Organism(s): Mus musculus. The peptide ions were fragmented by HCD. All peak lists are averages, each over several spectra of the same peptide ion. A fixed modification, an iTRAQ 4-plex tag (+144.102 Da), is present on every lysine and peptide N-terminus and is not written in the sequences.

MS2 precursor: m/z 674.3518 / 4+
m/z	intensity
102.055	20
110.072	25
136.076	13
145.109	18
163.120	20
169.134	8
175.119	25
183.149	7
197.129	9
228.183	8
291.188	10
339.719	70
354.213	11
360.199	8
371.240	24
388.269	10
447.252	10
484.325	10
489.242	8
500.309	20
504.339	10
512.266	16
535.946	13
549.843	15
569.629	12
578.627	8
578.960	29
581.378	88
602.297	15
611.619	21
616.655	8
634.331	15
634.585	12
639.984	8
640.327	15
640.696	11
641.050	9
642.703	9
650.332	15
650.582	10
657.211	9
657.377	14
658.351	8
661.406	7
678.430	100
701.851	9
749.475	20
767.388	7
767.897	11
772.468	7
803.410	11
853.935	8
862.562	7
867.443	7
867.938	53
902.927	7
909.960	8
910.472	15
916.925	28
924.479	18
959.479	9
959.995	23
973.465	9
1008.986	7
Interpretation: SKPYES[+79.9663]SQRNSAEIAPPLPVR (confidence 0.40) / SKPYESS[+79.9663]QRNSAEIAPPLPVR (confidence 0.30) / SKPYESSQRNS[+79.9663]AEIAPPLPVR (confidence 0.25)
The site of the modification is ambiguous.
Peaks accounted for under the best match:
175.119 y1 +R
371.240 y3 +PV
484.325 y4 +L
581.378 y5 +P
678.430 y6 +P
339.719 y6^2
749.475 y7 +A
504.339 b2 +SK
447.252 b5^2 +PYE
916.925 b13^2
611.619 b13^3
973.465 b14^2 +I
1008.986 b15^2 +A
354.213 y3-17
661.406 y6-17
767.897 b11-98^2
803.410 b12-98^2
867.938 b13-98^2
924.479 b14-98^2
959.995 b15-98^2
169.134 int. PV-28
197.129 int. PV
102.055 immonium E
136.076 immonium Y
145.109 tag ion